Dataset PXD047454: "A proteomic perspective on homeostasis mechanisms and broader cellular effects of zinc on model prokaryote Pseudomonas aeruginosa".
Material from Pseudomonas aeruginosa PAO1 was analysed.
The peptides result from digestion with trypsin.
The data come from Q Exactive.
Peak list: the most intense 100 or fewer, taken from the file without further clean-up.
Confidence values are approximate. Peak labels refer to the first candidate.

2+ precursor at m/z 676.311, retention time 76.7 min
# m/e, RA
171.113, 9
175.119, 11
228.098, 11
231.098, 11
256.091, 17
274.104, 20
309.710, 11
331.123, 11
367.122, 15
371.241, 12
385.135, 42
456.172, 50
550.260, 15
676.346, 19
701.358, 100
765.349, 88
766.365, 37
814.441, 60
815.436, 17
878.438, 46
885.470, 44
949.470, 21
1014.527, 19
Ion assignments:
mz,ion
175.119,y1
231.098,int(TE)
256.091,b3-18
274.104,b3
331.123,int(SQD)
371.241,y3-64
385.135,b4-18
456.172,b5-18
550.260,y4
701.358,y6-64
765.349,y6
814.441,y7-64
878.438,y7
885.470,y8-64
949.470,y8
Possible peptides:
1) DGTEALSQDIM[+15.9949]R - 99%
Monoisotopic mass: 1350.6085 Da
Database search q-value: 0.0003
Measured neutral mass: 1350.607 Da
Order not shown by the fragments: D1-T3, S7-Q8, D9-M11